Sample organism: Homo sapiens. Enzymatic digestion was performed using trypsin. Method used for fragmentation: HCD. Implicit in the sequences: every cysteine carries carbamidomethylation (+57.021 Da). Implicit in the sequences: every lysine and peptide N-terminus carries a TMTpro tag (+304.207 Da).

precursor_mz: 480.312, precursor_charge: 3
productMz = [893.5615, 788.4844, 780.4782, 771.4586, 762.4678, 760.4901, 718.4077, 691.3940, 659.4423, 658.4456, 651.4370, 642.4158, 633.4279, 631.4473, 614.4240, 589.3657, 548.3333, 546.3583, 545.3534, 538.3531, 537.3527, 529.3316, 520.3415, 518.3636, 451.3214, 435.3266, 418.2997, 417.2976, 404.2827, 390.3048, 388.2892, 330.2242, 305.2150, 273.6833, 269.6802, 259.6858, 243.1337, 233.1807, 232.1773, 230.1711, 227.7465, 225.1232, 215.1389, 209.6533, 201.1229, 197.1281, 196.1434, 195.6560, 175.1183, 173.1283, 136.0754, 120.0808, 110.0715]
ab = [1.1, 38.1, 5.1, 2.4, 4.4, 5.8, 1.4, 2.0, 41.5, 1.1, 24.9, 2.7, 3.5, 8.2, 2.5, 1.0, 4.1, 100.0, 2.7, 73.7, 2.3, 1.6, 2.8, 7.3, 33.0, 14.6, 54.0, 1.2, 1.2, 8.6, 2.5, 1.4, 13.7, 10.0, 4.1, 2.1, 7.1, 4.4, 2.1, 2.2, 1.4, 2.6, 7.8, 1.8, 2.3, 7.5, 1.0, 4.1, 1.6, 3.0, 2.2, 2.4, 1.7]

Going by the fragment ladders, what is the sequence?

Neutral mass 1437.914 Da (precursor m/z 480.312, 3+).

Reading from the C-terminal end, the y series starts at water plus a proton (19.018):
y1 451.3214: +432.3036 = K(+304.21)
y2 538.3531: +87.0317 = S
y3 651.4370: +113.0839 = L/I
y4 780.4782: +129.0412 = E
y5 893.5615: +113.0833 = L/I
Delta (MH+ - last y): 545.36 = a mass that would fit L/I + Q, after taking off the terminal +304.21

From the N-terminus, the b series, with one proton (1.007) as its origin:
b1 418.2997: +417.2924 = L/I with the terminal +304.21
b2 546.3583: +128.0586 = Q
b3 659.4423: +113.0840 = L/I
b4 788.4844: +129.0421 = E
What remains between the final b ion and the whole peptide (MH+, less water)? 632.43 = a stretch of undetermined residues

Peptide matched to the spectrum: LQLELSK, computed mass 1437.905 Da. The mass differences alone cannot distinguish L from I.

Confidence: good, 90%
Peak assignments: b2 = 546.3583; y2 = 538.3531; b1 = 418.2997; b3 = 659.4423; b4 = 788.4844; y1 = 451.3214; y3 = 651.4370; whole tag = 305.2150; a1 = 390.3048; a3 = 631.4473; int(LE-CO) = 215.1389; a2 = 518.3636; int(LE) = 243.1337; a4 = 760.4901; y4 = 780.4782; y4-H2O = 762.4678; y2++ = 269.6802; y3-H2O = 633.4279; int(LS-CO) = 173.1283; y2-H2O = 520.3415; b3-NH3 = 642.4158; int(LE-H2O) = 225.1232; b4-NH3 = 771.4586; int(LS) = 201.1229; b2-NH3 = 529.3316; y5 = 893.5615